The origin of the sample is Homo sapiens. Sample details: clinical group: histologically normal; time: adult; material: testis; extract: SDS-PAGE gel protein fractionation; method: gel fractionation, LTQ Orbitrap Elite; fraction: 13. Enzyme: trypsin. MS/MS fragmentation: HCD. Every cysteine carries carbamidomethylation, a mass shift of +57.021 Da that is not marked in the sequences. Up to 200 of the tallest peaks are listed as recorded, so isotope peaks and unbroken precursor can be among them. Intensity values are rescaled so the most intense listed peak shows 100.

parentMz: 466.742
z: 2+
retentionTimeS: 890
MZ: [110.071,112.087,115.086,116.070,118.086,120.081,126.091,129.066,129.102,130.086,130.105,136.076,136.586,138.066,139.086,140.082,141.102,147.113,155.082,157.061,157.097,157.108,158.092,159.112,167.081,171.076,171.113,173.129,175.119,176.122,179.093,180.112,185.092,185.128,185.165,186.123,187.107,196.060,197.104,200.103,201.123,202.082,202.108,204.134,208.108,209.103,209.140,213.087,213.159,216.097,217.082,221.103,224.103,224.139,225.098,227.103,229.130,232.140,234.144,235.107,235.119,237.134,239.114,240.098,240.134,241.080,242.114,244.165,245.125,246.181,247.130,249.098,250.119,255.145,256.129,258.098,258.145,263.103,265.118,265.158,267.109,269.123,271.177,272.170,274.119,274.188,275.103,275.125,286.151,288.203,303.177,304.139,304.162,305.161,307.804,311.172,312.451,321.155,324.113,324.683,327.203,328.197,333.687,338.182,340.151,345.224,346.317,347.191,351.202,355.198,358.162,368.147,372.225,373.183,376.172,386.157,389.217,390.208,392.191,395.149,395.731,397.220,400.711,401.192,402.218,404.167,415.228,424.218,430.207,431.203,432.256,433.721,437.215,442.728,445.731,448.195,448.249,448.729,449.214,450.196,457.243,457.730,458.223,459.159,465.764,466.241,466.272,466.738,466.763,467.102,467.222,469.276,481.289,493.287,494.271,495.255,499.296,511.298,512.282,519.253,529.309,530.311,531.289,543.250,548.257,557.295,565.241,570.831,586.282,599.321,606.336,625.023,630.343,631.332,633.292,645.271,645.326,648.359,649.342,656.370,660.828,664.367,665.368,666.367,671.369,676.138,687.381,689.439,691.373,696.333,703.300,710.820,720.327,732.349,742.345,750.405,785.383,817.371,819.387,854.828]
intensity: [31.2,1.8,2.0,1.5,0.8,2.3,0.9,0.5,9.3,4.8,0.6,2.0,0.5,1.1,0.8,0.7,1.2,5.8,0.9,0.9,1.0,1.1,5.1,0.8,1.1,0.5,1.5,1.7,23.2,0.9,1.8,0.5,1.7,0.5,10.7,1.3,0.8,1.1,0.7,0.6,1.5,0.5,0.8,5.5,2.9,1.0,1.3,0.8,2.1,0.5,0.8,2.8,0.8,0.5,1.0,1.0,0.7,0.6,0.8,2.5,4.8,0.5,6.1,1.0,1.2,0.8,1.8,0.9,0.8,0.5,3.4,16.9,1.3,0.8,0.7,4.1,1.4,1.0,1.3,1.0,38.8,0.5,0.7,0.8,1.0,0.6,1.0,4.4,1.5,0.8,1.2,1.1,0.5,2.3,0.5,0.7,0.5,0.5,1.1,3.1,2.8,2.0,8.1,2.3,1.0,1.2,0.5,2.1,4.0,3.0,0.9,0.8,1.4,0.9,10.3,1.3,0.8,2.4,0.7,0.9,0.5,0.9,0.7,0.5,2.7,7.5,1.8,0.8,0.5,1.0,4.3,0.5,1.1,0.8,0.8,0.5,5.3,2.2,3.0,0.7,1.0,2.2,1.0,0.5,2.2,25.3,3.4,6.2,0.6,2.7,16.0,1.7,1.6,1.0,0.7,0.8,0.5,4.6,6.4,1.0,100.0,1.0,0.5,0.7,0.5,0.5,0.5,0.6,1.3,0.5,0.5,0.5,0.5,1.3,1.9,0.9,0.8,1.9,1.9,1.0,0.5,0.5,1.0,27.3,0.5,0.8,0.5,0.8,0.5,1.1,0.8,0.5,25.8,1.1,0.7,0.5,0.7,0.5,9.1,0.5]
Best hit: (ac)-SHHPSGLR (prob. 90%)
Formula: C39H61N15O12 | Protein match: Peripherin (PRPH, P41219) | Protein positions: 2-9 | Protein's organism: Homo sapiens | Measured neutral mass: 931.469 Da | Order not shown by the fragments: none
Marked peaks: immonium H = 110.071; immonium R-NH3 = 112.087; int PS-CO = 157.097; y1-H2O = 157.108; y1-NH3 = 158.092; int PS-H2O = 167.081; int GL = 171.113; y1 = 175.119; y1 iso1 = 176.122; int PS = 185.092; int PSG-H2O = 224.103; int HP = 235.119; a2 = 239.114; int SGL-H2O = 240.134; int PSG = 242.114; int HH-CO = 247.130; b2-H2O = 249.098; int SGL = 258.145; y5(2+) = 265.158; b2 = 267.109; y2-NH3 = 271.177; int HH = 275.125; y2 = 288.203; y6-H2O(2+) = 324.683; y3-NH3 = 328.197; y6(2+) = 333.687; y3 = 345.224; int PSGL = 355.198; a3 = 376.172; b3-H2O = 386.157; y7(2+) = 402.218; b3 = 404.167; y4-NH3 = 415.228; y4 = 432.256; precursor-H2O(2+) = 457.730; precursor-NH3(2+) = 458.223; precursor(2+) = 466.738; y5-H2O = 511.298; y5-NH3 = 512.282; y5 = 529.309; y5 iso1 = 530.311; b6 = 645.271; y6-H2O = 648.359; y6-NH3 = 649.342; y6 = 666.367